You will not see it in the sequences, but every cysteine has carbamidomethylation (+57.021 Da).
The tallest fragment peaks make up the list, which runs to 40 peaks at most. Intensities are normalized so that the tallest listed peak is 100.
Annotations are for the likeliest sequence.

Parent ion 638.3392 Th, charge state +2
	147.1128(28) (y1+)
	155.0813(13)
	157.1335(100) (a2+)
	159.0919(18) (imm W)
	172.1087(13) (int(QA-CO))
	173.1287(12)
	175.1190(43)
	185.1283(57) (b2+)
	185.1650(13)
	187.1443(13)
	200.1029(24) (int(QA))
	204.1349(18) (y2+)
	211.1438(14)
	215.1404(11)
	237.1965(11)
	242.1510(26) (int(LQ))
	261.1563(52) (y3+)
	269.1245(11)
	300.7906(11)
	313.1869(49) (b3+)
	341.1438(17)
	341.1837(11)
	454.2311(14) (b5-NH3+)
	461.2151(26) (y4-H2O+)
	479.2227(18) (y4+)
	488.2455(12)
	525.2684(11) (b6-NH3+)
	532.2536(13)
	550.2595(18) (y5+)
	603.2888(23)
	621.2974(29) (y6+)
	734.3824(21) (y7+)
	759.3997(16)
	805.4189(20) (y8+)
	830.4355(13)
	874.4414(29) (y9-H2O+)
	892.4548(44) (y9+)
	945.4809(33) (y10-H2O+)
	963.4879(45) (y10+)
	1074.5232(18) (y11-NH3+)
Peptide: ALQASALAAW(diox)GGK [0.90]
Mods: dioxidation on W10 | Chemical formula: C56H90N16O18 | Calculated monoisotopic mass: 1274.6619 Da | Share of listed intensity explained: 73% | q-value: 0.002 | Taxon: Rattus norvegicus | Neutral mass: 1274.664 Da

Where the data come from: The sample was taken from Rattus norvegicus. Experimental condition: strain: Sprague-Dawley; material: liver; treatment: none (standard diet alone); dose: 0 mg/kg body weight; medium: standard diet; time: 12 weeks. For digestion, trypsin was used. Tandem mass spectra were obtained on Q Exactive by means of HCD fragmentation.